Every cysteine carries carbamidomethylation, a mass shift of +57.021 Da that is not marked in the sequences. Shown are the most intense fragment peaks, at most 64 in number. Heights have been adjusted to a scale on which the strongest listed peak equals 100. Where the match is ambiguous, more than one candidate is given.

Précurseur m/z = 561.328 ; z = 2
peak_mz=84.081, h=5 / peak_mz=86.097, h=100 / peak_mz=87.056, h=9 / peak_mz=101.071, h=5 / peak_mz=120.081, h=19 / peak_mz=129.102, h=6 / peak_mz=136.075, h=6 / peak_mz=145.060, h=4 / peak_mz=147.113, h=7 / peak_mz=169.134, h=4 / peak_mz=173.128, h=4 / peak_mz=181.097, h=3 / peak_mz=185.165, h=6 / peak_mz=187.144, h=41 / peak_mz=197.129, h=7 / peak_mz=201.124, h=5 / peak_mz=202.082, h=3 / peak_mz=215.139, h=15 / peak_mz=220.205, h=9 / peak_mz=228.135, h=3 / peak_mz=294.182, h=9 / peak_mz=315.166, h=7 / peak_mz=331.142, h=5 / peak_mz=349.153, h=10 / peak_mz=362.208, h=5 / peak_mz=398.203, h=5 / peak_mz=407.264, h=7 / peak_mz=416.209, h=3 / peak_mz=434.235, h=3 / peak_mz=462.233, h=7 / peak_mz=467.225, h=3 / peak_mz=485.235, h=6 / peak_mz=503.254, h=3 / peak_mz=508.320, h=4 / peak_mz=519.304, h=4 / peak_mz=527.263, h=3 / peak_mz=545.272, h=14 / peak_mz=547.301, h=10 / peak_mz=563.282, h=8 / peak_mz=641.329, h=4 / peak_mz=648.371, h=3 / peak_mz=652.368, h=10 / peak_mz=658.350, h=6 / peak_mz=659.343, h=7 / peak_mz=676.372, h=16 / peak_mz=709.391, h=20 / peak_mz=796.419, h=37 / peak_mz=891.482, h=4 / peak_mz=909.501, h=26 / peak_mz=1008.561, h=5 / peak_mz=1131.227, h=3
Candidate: IVLSGGSTLFK
ID confidence: 90%
Next best: none found
PTMs: none
Matched intensity: 69%
Termini: one end was not made by the enzyme
Identified fragments:
84.081 imm K-17
86.097 imm L/I
120.081 imm F
129.102 y1-18
145.060 int. SG
147.113 y1
173.128 int. LS-28
185.165 a2
187.144 int. TL-28
197.129 int. TL-18
201.124 int. LS
202.082 int. SGG
215.139 int. TL
294.182 y2
315.166 int. LSGG
362.208 int. TLF
407.264 y3
508.320 y4
652.368 y6
709.391 y7
796.419 y8
891.482 y9-18
909.501 y9
1008.561 y10

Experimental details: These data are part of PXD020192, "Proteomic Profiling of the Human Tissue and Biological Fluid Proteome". In terms of species, the sample is from Homo sapiens. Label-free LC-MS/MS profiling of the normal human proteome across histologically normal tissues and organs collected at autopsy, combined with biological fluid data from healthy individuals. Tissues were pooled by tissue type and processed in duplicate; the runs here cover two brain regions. The protein sample was treated with trypsin for digestion. The fragmentation method was HCD, and the measurements were made on Q Exactive HF.